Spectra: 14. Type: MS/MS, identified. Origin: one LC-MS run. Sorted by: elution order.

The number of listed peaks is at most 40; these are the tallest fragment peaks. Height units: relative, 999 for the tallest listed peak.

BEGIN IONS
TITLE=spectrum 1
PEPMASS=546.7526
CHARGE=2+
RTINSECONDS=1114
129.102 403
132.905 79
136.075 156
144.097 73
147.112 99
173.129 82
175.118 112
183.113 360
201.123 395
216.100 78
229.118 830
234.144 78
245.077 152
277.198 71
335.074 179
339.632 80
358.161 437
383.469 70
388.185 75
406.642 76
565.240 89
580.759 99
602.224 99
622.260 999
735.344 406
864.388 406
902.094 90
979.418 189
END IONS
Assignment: LDELGC[Carbamidomethyl]GNSK
Estimated probability: 99%
Not ruled out: -
Explained peaks: 622.260: y6, 229.118: b2, 358.161: b3, 735.344: y7, 864.388: y8, 129.102: y1-H2O, 201.123: a2, 979.418: y9, 245.077: internal DE, 147.112: y1, 565.240: y5, 234.144: y2, 388.185: y4-NH3

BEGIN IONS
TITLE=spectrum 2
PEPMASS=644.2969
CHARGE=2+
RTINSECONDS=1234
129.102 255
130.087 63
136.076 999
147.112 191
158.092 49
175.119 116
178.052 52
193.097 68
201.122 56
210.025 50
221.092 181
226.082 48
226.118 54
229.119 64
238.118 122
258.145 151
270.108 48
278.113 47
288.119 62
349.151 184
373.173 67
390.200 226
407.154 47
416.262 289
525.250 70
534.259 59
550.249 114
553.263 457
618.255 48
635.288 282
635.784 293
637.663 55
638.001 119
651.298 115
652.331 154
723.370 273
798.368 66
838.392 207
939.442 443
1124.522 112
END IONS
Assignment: YGQTDAVYNEK
Estimated probability: 99%
Not ruled out: -
Explained peaks: 136.076: imm. Y, 553.263: y4, 939.442: y8, 635.784: prec-NH3²⁺, 635.288: prec-H2O²⁺, 723.370: y6, 129.102: y1-H2O, 390.200: y3, 838.392: y7, 147.112: y1, 349.151: b3, 221.092: b2, 652.331: y5, 258.145: y2-H2O, 1124.522: y10, 525.250: y9-H2O²⁺, 193.097: a2, 373.173: y3-NH3, 130.087: y1-NH3, 288.119: internal TDA, 534.259: y9²⁺, 618.255: b6-H2O, 270.108: internal TDA-H2O, 407.154: internal YNE, 278.113: internal YN

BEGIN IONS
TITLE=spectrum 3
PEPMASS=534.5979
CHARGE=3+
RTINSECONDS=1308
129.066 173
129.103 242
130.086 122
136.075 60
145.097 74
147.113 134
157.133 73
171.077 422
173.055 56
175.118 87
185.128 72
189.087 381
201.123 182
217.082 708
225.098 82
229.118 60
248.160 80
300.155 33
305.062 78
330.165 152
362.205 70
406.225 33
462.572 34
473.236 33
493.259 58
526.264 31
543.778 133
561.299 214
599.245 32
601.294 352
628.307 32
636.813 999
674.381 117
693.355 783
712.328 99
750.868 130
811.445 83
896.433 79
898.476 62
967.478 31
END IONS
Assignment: TDIADTSSHLAQNTK
Estimated probability: 99%
Not ruled out: -
Explained peaks: 636.813: y12²⁺, 693.355: y13²⁺, 217.082: b2, 189.087: a2, 601.294: y11²⁺, 129.103: y1-H2O, 561.299: y5, 201.123: internal DI-CO, 330.165: b3, 147.113: y1, 543.778: y10²⁺, 750.868: y14²⁺, 130.086: y1-NH3, 674.381: y6, 811.445: y7, 225.098: internal SH, 248.160: y2, 157.133: internal IA-CO, 185.128: internal IA, 362.205: y3, 898.476: y8, 229.118: internal DI, 493.259: y9²⁺, 462.572: y13³⁺, 300.155: internal DIA, 473.236: y4-NH3, 406.225: y7²⁺

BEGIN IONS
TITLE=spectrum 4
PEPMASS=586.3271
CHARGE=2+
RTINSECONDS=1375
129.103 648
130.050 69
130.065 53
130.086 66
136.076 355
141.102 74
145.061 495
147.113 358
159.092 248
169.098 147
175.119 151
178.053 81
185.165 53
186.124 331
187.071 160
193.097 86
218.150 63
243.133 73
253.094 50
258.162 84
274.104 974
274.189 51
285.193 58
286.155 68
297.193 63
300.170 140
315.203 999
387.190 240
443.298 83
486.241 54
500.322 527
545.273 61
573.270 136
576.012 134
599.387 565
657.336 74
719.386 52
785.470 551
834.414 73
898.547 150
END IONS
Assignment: SGELWVGKPAK
Estimated probability: 99%
Not ruled out: -
Explained peaks: 315.203: y3, 274.104: b3, 129.103: y1-H2O, 599.387: y6, 785.470: y7, 500.322: y5, 145.061: b2, 147.113: y1, 186.124: internal GK, 159.092: imm. W, 387.190: b4, 187.071: internal GE, 898.547: y8, 169.098: internal PA, 300.170: internal LW, 573.270: b5, 258.162: internal WV-CO, 443.298: y4, 141.102: internal PA-CO, 243.133: internal EL, 286.155: internal WV, 130.086: y1-NH3, 218.150: y2, 297.193: y3-H2O, 545.273: a5, 285.193: internal VGK

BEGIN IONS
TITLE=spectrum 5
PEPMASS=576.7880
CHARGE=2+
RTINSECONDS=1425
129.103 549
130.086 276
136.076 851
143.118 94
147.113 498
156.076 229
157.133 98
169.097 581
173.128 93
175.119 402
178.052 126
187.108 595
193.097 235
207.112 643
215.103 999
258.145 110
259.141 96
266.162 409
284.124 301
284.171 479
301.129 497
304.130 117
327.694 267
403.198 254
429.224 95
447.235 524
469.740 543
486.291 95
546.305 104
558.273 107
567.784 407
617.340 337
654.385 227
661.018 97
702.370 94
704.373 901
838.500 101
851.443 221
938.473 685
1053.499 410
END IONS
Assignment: VDSFSAVYHK
Estimated probability: 99%
Not ruled out: -
Explained peaks: 215.103: b2, 704.373: y6, 136.076: imm. Y, 938.473: y8, 187.108: a2, 129.103: y1-H2O, 469.740: y8²⁺, 447.235: y3, 147.113: y1, 301.129: internal YH, 284.171: y2, 1053.499: y9, 266.162: y2-H2O, 567.784: prec-H2O²⁺, 617.340: y5, 284.124: b3-H2O, 130.086: y1-NH3, 851.443: y7, 258.145: internal SAV, 546.305: y4, 429.224: y3-H2O

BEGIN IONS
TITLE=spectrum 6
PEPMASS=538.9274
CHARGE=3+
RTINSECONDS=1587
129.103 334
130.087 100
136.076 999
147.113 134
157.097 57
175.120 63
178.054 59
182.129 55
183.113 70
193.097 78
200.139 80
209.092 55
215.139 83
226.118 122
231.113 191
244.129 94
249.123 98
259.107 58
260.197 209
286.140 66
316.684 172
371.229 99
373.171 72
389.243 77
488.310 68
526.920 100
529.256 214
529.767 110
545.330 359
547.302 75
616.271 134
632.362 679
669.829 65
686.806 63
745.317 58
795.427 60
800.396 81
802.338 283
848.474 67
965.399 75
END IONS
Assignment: EFNKDEGYSGVELK
Estimated probability: 99%
Not ruled out: -
Explained peaks: 136.076: imm. Y, 632.362: y6, 545.330: y5, 129.103: y1-H2O, 802.338: b7-H2O, 260.197: y2, 316.684: y6²⁺, 616.271: b5-H2O, 147.113: y1, 130.087: y1-NH3, 371.229: y3-H2O, 249.123: a2, 244.129: internal KD, 389.243: y3, 965.399: b8-H2O, 373.171: internal KDE, 488.310: y4, 286.140: internal GVE, 669.829: y12²⁺, 795.427: y7, 745.317: b6-H2O, 259.107: b2-H2O, 157.097: internal GV

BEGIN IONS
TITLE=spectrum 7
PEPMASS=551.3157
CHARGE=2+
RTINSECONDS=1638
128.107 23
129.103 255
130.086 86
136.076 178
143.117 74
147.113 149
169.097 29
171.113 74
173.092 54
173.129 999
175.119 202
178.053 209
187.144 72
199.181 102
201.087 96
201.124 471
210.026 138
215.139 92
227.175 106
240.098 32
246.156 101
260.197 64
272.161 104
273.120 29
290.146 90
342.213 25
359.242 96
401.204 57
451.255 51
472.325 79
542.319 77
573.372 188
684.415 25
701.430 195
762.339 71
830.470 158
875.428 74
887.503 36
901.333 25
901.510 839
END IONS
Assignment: TVAEQTLLAR
Estimated probability: 99%
Not ruled out: -
Explained peaks: 173.129: a2, 901.510: y8, 201.124: b2, 175.119: y1, 701.430: y6, 573.372: y5, 830.470: y7, 227.175: internal LL, 272.161: b3, 199.181: internal LL-CO, 246.156: y2, 359.242: y3, 201.087: internal AE, 215.139: internal TL, 472.325: y4, 143.117: internal VA-CO, 171.113: internal VA, 187.144: internal TL-CO, 401.204: b4, 173.092: internal AE-CO, 451.255: y8²⁺, 342.213: y3-NH3

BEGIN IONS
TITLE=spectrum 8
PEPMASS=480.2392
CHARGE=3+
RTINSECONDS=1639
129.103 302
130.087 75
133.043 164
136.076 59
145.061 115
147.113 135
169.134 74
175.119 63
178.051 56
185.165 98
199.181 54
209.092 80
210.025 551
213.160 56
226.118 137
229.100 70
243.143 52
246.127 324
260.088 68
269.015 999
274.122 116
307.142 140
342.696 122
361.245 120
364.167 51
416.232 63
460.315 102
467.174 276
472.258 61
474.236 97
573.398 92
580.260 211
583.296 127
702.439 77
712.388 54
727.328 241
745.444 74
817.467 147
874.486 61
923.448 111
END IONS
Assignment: C[Carbamidomethyl]LNKPVFLC[Carbamidomethyl]C[Carbamidomethyl]K
Estimated probability: 99%
Not ruled out: -
Explained peaks: 246.127: a2, 129.103: y1-H2O, 467.174: y3, 727.328: y5, 580.260: y4, 133.043: a1, 307.142: y2, 147.113: y1, 583.296: y9²⁺, 274.122: b2, 923.448: y7, 474.236: prec-H2O³⁺, 130.087: y1-NH3, 712.388: b6, 364.167: y5²⁺

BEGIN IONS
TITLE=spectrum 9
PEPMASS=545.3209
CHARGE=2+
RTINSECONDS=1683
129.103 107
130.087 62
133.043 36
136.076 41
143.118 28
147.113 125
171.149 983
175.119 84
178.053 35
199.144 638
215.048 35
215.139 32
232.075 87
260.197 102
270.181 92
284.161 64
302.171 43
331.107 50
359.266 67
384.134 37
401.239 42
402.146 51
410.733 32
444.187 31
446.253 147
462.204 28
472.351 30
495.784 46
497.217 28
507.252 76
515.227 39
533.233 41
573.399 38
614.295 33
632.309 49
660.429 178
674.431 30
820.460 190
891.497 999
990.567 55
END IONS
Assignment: VVAC[Carbamidomethyl]STLVIK
Estimated probability: 99%
Not ruled out: -
Explained peaks: 891.497: y8, 171.149: a2, 199.144: b2, 820.460: y7, 660.429: y6, 446.253: y8²⁺, 147.113: y1, 129.103: y1-H2O, 260.197: y2, 270.181: b3, 232.075: internal AC[Carbamidomethyl], 359.266: y3, 284.161: internal STL-H2O, 130.087: y1-NH3, 990.567: y9, 495.784: y9²⁺, 302.171: internal STL, 401.239: internal STLV, 573.399: y5, 133.043: imm. C(cam), 410.733: y7²⁺, 215.139: internal TL, 472.351: y4, 462.204: internal C[Carbamidomethyl]STL

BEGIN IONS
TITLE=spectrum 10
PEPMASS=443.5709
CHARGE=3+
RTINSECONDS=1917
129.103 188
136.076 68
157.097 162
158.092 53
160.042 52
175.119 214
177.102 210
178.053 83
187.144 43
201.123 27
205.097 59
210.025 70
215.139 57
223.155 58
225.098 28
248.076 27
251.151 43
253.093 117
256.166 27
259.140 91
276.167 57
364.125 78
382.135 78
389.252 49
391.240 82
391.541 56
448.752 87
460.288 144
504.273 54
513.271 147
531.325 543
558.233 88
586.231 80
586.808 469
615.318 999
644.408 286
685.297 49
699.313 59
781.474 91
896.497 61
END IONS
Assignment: VGFEDHIAAITR
Estimated probability: 99%
Not ruled out: -
Explained peaks: 615.318: y11²⁺, 531.325: y5, 586.808: y10²⁺, 644.408: y6, 175.119: y1, 177.102: internal GF-CO, 129.103: a2, 157.097: b2, 513.271: y9²⁺, 460.288: y4, 253.093: internal DH, 781.474: y7, 259.140: y2-NH3, 448.752: y8²⁺, 391.240: y7²⁺, 382.135: internal EDH, 364.125: internal EDH-H2O, 896.497: y8, 205.097: internal GF, 223.155: internal HI-CO, 215.139: internal IT, 276.167: y2, 391.541: y10³⁺, 504.273: y9-H2O²⁺, 158.092: y1-NH3, 389.252: y3, 685.297: b6, 251.151: internal HI, 187.144: internal IT-CO, 225.098: internal DH-CO, 256.166: internal IAA

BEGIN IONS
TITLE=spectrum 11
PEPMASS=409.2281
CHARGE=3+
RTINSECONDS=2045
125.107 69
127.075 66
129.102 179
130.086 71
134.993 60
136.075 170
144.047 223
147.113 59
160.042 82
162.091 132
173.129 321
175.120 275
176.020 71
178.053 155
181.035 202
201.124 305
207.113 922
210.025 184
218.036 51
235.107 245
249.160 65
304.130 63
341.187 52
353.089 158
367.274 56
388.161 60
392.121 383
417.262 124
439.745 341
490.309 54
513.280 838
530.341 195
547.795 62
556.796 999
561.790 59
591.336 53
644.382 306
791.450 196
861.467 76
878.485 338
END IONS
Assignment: LSFSFNINKR
Estimated probability: 99%
Not ruled out: -
Explained peaks: 556.796: y9²⁺, 207.113: internal SF-CO, 513.280: y8²⁺, 439.745: y7²⁺, 878.485: y7, 173.129: a2, 644.382: y5, 201.124: b2, 175.120: y1, 235.107: internal SF, 791.450: y6, 530.341: y4, 417.262: y3, 861.467: y7-NH3, 547.795: y9-H2O²⁺

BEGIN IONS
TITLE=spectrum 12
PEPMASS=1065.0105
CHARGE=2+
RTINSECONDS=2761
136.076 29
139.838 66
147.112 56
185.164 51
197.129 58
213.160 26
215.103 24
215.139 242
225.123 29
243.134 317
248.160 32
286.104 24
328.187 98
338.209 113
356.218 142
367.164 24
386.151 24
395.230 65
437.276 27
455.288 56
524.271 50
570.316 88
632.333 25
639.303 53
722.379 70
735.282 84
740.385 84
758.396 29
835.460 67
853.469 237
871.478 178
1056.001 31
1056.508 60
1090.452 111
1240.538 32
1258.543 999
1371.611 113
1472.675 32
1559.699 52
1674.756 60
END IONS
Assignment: EIIVDSTLPAGC[Carbamidomethyl]SFDEFTK
Estimated probability: 99%
Not ruled out: -
Explained peaks: 1258.543: y11, 243.134: b2, 215.139: a2, 853.469: b8-H2O, 871.478: b8, 356.218: b3, 338.209: b3-H2O, 1371.611: y12, 1090.452: y9, 328.187: internal IVD, 570.316: b5, 740.385: b7-H2O, 395.230: y3, 1674.756: y15, 1056.508: prec-NH3²⁺, 455.288: b4, 147.112: y1, 639.303: y5, 1559.699: y14, 185.164: internal IV-CO, 524.271: y4, 1472.675: y13, 1240.538: y11-H2O, 248.160: y2, 1056.001: prec-H2O²⁺, 758.396: b7, 225.123: b2-H2O, 437.276: b4-H2O, 213.160: internal IV, 386.151: internal PAGC[Carbamidomethyl], 215.103: internal VD

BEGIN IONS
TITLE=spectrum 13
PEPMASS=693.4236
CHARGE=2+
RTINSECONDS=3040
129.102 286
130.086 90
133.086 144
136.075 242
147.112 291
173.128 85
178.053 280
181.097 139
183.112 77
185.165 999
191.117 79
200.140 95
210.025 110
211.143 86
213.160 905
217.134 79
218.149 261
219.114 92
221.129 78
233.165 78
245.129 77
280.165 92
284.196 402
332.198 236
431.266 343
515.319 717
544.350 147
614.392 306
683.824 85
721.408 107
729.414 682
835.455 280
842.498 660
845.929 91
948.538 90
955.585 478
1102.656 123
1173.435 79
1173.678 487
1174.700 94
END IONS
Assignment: VIAFLLDVPTVAK
Estimated probability: 99%
Not ruled out: -
Explained peaks: 185.165: a2, 213.160: b2, 515.319: y5, 729.414: y7, 842.498: y8, 1173.678: y11, 955.585: y9, 284.196: b3, 431.266: b4, 614.392: y6, 147.112: y1, 129.102: y1-H2O, 218.149: y2, 332.198: internal IAF, 544.350: b5, 1102.656: y10, 200.140: y2-H2O, 219.114: internal AF, 130.086: y1-NH3, 191.117: internal AF-CO

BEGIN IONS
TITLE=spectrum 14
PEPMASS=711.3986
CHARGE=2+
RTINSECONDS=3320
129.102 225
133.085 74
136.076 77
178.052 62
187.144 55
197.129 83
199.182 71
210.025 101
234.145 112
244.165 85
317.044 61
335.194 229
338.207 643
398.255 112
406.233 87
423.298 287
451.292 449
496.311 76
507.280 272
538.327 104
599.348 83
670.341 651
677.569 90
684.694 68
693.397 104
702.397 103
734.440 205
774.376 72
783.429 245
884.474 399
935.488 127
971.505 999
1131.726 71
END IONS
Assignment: [Gln->pyro-Glu]-QILLSTLYTATSK
Estimated probability: 99%
Not ruled out: -
Explained peaks: 971.505: y9, 670.341: y6, 338.207: b3, 451.292: b4, 884.474: y8, 423.298: a4, 507.280: y5, 783.429: y7, 335.194: y3, 129.102: y1-H2O, 734.440: b7-H2O, 234.145: y2, 538.327: b5, 702.397: prec-H2O²⁺, 406.233: y4, 599.348: y11²⁺, 197.129: a2, 136.076: imm. Y

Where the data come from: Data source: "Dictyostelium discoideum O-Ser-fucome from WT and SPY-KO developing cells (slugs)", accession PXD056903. The sample originates from Dictyostelium discoideum. O-fucosylated proteins of Dictyostelium discoideum slugs were captured by immunoprecipitation with anti-O-Ser-fucose antibodies. Wild-type AX3 was compared with a spy knockout lacking the O-fucosyltransferase, using three biological replicates with three technical replicates each. Experimental condition: strain: AX3; genotype: wild type; treatment: immunoprecipitation with anti-O-Ser-fucose antibody; extract: anti-FOS immunoprecipitate. The peptides come from proteins digested with trypsin. Peptides were fragmented with HCD and the spectra were recorded on Q Exactive Plus.